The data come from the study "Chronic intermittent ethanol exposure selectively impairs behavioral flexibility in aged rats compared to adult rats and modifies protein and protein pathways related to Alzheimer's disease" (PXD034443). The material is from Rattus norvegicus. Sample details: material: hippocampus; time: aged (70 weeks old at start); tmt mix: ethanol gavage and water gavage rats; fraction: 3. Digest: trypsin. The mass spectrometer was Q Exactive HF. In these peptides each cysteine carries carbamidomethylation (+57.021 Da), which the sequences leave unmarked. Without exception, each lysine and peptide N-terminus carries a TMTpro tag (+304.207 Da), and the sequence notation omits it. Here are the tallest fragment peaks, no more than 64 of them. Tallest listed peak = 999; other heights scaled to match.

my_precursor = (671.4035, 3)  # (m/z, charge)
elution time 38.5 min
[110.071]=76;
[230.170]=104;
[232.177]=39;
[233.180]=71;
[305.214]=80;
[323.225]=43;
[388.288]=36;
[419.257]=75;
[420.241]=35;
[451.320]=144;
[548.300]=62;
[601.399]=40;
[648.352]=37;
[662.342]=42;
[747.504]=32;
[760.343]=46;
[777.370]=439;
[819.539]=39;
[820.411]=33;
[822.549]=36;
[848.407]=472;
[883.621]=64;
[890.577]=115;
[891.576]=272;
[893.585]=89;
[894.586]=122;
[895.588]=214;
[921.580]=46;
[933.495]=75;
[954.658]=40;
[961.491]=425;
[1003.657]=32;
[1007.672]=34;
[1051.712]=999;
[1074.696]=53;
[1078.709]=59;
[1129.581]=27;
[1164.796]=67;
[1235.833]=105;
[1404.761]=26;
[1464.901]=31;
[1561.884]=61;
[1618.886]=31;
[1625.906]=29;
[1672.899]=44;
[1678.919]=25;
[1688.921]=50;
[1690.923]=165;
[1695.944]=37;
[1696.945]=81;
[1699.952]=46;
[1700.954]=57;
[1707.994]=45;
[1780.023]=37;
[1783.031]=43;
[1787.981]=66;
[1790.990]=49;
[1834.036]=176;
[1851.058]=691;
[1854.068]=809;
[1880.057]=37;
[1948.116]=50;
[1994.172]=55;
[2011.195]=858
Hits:
  NENDAIPAKK | 0.99
Chemical formula: C70[13C]21H153N17[15N]6O26
Calculated monoisotopic mass: 2011.1884 Da
Error: +0.1 ppm
Intensity explained: 40%
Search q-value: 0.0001
Observed mass: 2011.189 Da
Residues the ladder does not order: none
Peaks accounted for:
  451.32 y(1) +K
  883.62 y(2) +K
  954.66 y(3) +A
  1051.71 y(4) +P
  1164.80 y(5) +I
  1235.83 y(6) +A
  1464.90 y(8) +ND
  419.26 b(1) +N
  548.30 b(2) +E
  662.34 b(3) +N
  777.37 b(4) +D
  848.41 b(5) +A
  961.49 b(6) +I
  1129.58 b(8) +PA
  1561.88 b(9) +K
  760.34 b(4)-NH3
  820.41 a(5)
  933.50 a(6)
  601.40 internal PAK
  305.21 tag ion